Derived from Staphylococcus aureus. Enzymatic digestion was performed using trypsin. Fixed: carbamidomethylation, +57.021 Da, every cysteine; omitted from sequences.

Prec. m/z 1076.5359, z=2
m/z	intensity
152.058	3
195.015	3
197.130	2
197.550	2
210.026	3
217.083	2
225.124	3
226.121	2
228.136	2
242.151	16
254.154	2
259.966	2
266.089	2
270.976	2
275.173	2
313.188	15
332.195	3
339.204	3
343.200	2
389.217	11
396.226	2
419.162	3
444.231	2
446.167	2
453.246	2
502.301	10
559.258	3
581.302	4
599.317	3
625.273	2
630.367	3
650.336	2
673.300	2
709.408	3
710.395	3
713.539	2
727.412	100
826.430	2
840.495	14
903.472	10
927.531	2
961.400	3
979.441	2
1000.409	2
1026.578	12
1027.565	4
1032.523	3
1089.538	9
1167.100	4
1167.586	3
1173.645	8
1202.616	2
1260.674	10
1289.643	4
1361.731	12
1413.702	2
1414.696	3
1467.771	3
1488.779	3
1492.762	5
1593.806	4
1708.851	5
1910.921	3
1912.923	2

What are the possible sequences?
LQAMDTMTSFWIPQLGGQK
Estimated confidence: secure

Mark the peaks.
727.412 y7, 242.151 b2, 313.188 b3, 840.495 y8, 1361.731 y12, 1026.578 y9, 389.217 y4, 502.301 y5, 1260.674 y11, 1173.645 y10, 1492.762 y13, 1708.851 y15, 1593.806 y14, 225.124 b2-NH3, 559.258 b5, 710.395 y7-NH3, 1910.921 y17, 419.162 internal AMDT, 332.195 y3, 630.367 y6, 339.204 internal IPQ, 217.083 internal DT, 979.441 b9, 226.121 internal PQ, 228.136 internal LGG, 396.226 internal PQLG, 444.231 b4, 453.246 internal PQLGG, 275.173 y2

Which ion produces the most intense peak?
m/z 727.412 is due to y7, that is, the last 7 residues (PQLGGQK), charge 1+.

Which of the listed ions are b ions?
b2, b3, b4, b5 and b9.

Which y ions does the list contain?
y2, y3, y4, y5, y6, y7, y8, y9, y10, y11, y12, y13, y14, y15 and y17.

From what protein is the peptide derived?
Probable quinol oxidase subunit 2 (qoxA, Q99V36), residues 157 to 175.